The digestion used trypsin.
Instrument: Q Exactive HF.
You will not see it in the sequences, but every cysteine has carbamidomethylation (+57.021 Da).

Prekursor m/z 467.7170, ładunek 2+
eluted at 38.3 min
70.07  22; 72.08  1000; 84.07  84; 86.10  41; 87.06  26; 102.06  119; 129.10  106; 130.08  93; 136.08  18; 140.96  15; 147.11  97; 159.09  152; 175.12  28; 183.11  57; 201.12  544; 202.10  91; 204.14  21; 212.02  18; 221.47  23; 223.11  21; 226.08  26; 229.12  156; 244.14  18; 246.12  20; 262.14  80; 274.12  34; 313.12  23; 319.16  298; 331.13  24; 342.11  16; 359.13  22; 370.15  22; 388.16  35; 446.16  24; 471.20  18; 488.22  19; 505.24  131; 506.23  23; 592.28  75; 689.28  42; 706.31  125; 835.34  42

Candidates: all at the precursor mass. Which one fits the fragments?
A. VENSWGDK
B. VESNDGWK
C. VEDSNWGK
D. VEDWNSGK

Answer: A
The b and y ion matches total 8 for A, 5 for B, 5 for C and 5 for D.

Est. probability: 0.99
Peak assignments: 147.11 -> y1, 262.14 -> y2, 319.16 -> y3, 505.24 -> y4, 592.28 -> y5, 706.31 -> y6, 835.34 -> y7, 229.12 -> b2, 129.10 -> y1-H2O, 488.22 -> y4-NH3, 689.28 -> y6-NH3, 201.12 -> a2, 359.13 -> WGD internal, 388.16 -> NSW internal, 446.16 -> SWGD internal, 72.08 -> V immonium, 87.06 -> N immonium, 102.06 -> E immonium, 159.09 -> W immonium